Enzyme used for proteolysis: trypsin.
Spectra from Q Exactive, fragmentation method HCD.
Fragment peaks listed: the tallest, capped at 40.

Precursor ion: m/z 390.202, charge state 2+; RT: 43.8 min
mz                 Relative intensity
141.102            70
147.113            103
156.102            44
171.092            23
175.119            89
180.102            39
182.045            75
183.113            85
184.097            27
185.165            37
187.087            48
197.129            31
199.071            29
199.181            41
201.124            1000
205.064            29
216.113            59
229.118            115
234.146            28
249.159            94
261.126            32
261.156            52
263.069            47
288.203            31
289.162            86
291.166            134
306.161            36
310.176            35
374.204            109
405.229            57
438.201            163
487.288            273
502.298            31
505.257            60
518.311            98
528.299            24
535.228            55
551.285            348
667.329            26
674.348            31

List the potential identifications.
DLLM(ox)GSK, probability 0.99

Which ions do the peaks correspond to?
147.113	y1
234.146	y2
291.166	y3
438.201	y4
551.285	y5
229.118	b2
374.204	y4-CH4SO
487.288	y5-CH4SO
201.124	a2
205.064	internal-M(ox)G
261.126	internal-LM(ox)

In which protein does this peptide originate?
Choline dehydrogenase, mitochondrial (Chdh, Q6UPE0), residues 81 to 87.

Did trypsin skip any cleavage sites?
None were missed.